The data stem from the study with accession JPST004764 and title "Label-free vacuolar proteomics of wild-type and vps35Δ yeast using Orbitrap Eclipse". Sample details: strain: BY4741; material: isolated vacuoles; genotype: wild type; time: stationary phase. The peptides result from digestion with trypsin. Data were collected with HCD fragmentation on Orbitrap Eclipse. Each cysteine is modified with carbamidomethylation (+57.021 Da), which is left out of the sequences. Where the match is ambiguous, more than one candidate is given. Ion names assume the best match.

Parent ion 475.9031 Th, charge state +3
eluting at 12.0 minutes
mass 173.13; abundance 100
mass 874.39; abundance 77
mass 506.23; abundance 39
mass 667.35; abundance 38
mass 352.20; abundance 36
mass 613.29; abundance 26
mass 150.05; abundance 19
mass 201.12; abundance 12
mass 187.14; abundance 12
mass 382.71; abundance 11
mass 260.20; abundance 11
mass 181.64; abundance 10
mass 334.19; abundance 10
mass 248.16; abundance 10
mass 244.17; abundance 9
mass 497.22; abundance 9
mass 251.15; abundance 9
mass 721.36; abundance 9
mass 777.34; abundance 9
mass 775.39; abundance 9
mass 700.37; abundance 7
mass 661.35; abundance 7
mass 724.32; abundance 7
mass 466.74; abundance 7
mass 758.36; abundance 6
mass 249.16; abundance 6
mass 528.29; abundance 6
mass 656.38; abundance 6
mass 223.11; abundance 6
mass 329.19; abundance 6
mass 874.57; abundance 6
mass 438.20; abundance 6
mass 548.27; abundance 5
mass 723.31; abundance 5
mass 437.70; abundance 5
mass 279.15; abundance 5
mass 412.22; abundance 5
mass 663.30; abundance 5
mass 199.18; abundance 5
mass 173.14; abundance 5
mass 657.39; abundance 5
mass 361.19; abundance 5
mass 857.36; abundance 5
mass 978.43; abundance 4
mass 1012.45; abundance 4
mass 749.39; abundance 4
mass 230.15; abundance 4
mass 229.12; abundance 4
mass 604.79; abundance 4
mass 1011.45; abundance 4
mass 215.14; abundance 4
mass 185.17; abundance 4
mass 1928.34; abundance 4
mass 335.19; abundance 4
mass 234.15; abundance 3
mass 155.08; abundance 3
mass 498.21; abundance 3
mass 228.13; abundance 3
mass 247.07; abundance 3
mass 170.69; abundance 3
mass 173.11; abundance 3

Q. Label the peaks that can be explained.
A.
mz,ion
248.16,y2 +TK
548.27,y5 +GNE
663.30,y6 +D
777.34,y7 +N
874.39,y8 +P
437.70,y8 2+
1011.45,y9 +H
506.23,y9 2+
613.29,y11 2+ +TI
201.12,b2 +SI
230.15,y2-H2O
857.36,y8-NH3
497.22,y9-H2O 2+
604.79,y11-NH3 2+
173.13,a2
187.14,int IT-CO
215.14,int IT
251.15,int IH
334.19,int TIH-H2O
352.20,int TIH
1012.45,y9 isotope

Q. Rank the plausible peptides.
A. SITIHPNDGNETK, 0.99

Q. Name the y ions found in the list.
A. y2, y5, y6, y7, y8, y9 and y11.

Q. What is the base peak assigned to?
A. Assignment for m/z 173.13: a2, i.e. the first 2 residues (SI), charge 1+, minus CO.

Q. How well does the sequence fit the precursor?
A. The calculated value is m/z 475.9038, and the resulting error is -1.5 ppm.

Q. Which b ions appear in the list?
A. b2.